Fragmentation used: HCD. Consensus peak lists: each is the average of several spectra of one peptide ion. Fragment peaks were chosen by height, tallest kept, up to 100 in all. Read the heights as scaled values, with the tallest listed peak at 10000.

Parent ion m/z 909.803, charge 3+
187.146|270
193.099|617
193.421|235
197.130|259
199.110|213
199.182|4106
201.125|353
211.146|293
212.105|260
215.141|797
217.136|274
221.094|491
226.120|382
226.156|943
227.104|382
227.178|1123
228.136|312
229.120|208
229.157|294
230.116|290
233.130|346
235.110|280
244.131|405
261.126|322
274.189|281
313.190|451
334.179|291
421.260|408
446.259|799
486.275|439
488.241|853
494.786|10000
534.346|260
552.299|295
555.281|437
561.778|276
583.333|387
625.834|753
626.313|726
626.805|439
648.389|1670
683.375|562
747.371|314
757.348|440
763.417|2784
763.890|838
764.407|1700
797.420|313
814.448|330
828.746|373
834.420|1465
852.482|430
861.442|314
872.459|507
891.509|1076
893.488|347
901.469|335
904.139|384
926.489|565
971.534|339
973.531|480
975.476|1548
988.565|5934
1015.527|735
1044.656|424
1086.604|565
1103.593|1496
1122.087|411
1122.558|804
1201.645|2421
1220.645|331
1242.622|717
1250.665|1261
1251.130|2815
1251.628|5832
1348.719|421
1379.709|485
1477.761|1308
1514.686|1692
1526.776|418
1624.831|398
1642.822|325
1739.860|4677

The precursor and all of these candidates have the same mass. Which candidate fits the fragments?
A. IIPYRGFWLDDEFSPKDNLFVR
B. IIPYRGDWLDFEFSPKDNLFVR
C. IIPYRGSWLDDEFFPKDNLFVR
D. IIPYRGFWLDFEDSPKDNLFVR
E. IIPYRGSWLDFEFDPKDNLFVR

E, sequence IIPYRGSWLDFEFDPKDNLFVR. Totals of matched b and y ions: 12 for A, 12 for B, 17 for C, 12 for D and 24 for E.

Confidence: secure
What each peak is: 494.786 (y8++); 988.565 (y8); 1251.628 (y20++ isotope); 1739.860 (b14); 199.182 (a2); 1251.130 (y20++); 763.417 (y6); 1201.645 (b10); 764.407 (y6 isotope); 648.389 (y5); 1103.593 (y9); 834.420 (y20+++); 1477.761 (b12); 1250.665 (y10); 227.178 (b2); 891.509 (y7); 226.156 (internal-PK); 763.890 (y12++); 446.259 (y7++); 625.834 (y10++); 1242.622 (y20-NH3++); 1379.709 (y11); 973.531 (b8); 486.275 (y8-NH3++); 1348.719 (b11); 1526.776 (y12); 421.260 (y3); 244.131 (internal-KD); 1624.831 (b13); 904.139 (parent-NH3+++); 201.125 (internal-LD-CO); 233.130 (internal-PY-CO); 971.534 (y8-NH3); 261.126 (internal-PY); 747.371 (internal-PYRGSW); 228.136 (internal-NL); 552.299 (y9++); 211.146 (internal-IP); 274.189 (y2); 534.346 (y4); 229.120 (internal-LD)